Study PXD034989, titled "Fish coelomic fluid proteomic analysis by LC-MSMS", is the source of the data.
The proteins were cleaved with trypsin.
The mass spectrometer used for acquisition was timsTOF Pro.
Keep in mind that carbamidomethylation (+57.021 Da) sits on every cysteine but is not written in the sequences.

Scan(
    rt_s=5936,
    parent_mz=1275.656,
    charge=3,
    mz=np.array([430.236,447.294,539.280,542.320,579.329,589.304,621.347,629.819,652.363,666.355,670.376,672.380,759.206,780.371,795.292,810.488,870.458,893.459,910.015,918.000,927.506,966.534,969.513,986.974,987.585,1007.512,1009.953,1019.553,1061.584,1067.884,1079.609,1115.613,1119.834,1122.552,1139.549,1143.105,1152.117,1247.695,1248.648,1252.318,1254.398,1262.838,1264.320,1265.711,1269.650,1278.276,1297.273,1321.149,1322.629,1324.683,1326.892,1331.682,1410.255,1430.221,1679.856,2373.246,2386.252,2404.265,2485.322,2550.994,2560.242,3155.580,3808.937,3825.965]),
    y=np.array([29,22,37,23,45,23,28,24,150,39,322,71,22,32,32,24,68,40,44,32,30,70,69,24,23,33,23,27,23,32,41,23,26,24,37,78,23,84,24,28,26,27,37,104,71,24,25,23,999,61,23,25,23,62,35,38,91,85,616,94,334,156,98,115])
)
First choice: LQDISIPAQISVPEFTILSSYTVPAM[+15.9949]NIDFEEIK
Certainty: 0.90
Chemical formula: C174H274N38O56S; Share of listed intensity explained: 67%; Bonds covered: 10 of 33; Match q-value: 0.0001; Neutral mass: 3823.946 Da; Order taken from the database: L1-I6, P7-Q9, S11-V12, P13-I17, L18-T22, P24-M26, D29-K34
Fragment ions: y6 at 780.371, y7 at 893.459, y8 at 1007.512, y11 at 1322.629, y17++ at 986.974, y22 at 2560.242, y25++ at 1430.221, y28 at 3155.580, b6 at 670.376, b9 at 966.534, b10 at 1079.609, b12 at 1265.711, b22 at 2404.265, y23-H2O++ at 1321.149, b5-H2O at 539.280, b6-H2O at 652.363, b12-H2O at 1247.695, b22-H2O at 2386.252, b23-H2O at 2485.322, precursor-H2O+++ at 1269.650